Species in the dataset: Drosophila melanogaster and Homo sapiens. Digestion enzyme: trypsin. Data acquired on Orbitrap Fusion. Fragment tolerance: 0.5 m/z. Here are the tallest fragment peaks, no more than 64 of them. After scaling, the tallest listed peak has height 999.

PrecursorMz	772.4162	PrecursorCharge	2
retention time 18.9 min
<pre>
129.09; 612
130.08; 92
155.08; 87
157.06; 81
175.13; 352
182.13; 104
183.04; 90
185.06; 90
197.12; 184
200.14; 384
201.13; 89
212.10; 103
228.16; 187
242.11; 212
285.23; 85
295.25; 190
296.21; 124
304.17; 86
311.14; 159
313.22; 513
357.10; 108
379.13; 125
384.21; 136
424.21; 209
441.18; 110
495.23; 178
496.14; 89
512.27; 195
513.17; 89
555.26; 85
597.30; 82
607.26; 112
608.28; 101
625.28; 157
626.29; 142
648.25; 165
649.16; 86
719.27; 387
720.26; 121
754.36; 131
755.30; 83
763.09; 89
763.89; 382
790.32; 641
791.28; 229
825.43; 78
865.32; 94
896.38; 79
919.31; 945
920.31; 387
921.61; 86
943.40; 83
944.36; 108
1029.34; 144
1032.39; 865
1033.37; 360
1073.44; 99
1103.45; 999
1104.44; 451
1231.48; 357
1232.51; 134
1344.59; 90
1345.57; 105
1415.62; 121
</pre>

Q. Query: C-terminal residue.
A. R, arginine.

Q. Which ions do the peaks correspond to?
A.
  157.06 y1-H2O
  175.13 y1
  182.13 b2-H2O
  200.14 b2
  285.23 a3
  295.25 b3-H2O
  304.17 y2
  313.22 b3
  424.21 b4-NH3
  441.18 b4
  495.23 b5-NH3
  512.27 b5
  513.17 b5 iso1
  597.30 a6
  607.26 b6-H2O
  625.28 b6
  648.25 y5
  649.16 y5 iso1
  719.27 y6
  720.26 y6 iso1
  754.36 b7
  755.30 b7 iso1
  790.32 y7
  791.28 y7 iso1
  825.43 b8
  896.38 b9
  919.31 y8
  920.31 y8 iso1
  1032.39 y9
  1033.37 y9 iso1
  1103.45 y10
  1104.44 y10 iso1
  1231.48 y11
  1232.51 y11 iso1
  1344.59 y12
  1415.62 y13

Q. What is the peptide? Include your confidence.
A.
* KALQALEAANMVER (prob. 99%)

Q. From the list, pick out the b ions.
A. b2, b3, b4, b5, b6, b7, b8 and b9.

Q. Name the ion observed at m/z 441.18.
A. The ion observed at m/z 441.18 is b4. It represents the first 4 residues (KALQ), charge 1+.

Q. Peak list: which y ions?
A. y1, y2, y5, y6, y7, y8, y9, y10, y11, y12 and y13.

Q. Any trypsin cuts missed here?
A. 1 missed, following K1.